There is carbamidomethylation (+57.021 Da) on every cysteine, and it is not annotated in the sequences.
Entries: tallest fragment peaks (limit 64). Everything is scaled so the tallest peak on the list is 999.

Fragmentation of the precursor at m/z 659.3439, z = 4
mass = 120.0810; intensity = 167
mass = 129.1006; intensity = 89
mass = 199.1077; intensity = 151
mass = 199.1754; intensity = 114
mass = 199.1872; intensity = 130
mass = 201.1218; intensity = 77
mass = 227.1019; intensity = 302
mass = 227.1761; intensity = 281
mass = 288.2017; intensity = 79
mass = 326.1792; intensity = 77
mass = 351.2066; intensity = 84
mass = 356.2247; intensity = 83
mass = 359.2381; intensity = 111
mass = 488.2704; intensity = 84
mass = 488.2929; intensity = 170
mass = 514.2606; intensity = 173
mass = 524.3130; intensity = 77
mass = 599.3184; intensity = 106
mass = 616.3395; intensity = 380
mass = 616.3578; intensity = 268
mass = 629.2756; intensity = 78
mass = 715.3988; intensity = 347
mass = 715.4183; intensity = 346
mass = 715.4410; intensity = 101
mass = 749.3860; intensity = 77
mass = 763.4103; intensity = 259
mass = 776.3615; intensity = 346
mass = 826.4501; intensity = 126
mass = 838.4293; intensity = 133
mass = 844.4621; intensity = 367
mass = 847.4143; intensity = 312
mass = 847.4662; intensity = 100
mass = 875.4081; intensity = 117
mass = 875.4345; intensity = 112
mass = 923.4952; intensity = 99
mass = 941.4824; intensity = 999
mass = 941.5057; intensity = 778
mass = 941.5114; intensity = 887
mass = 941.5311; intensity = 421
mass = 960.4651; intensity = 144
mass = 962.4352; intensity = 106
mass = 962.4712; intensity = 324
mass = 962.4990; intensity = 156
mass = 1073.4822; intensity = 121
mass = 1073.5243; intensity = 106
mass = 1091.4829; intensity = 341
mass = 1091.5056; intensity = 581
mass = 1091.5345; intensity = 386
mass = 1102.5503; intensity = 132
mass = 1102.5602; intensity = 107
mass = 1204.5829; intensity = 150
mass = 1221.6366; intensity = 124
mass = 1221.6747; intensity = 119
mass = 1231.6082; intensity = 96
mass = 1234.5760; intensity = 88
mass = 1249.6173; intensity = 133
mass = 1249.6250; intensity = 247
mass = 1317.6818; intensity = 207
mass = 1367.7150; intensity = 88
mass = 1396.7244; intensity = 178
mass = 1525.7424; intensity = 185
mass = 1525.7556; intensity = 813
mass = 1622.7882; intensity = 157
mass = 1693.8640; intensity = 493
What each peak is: y2 288.2017, y3 359.2381, y5 616.3395, y6 715.4183, y7 844.4621, y8 941.5057, b9 1102.5602, b10 1249.6250, b11 1396.7244, b12 1525.7424, b13 1622.7882, b14 1693.8640, b14²⁺ 847.4143, b16²⁺ 960.4651, y5-NH3 599.3184, y7-H2O 826.4501, y8-H2O 923.4952, y12-H2O 1367.7150, b10-H2O 1231.6082, b14-H2O²⁺ 838.4293, a10 1221.6366, imm(F) 120.0810
Best candidate: KYGLLFHDQFFEPAPEVQEALR, secure, 99%
Modifications: none | Monoisotopic mass: 2633.3278 Da | Mass error: +7.1 ppm | Explained intensity: 33% | Bonds covered: 11 of 21 | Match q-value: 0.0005 | Measured neutral mass: 2633.346 Da | Order not shown by the fragments: K1-Q9, Q18-E19, L21-R22

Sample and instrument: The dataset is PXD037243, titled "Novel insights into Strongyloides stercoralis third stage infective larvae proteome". The sample was prepared from Strongyloides stercoralis. Experimental condition: material: infective third-stage larvae (iL3); time: 3 days agar plate culture; extract: RapiGest SF in TEAB lysate, tryptic digest. Digestion of the proteins employed trypsin. The instrument used was TripleTOF 5600.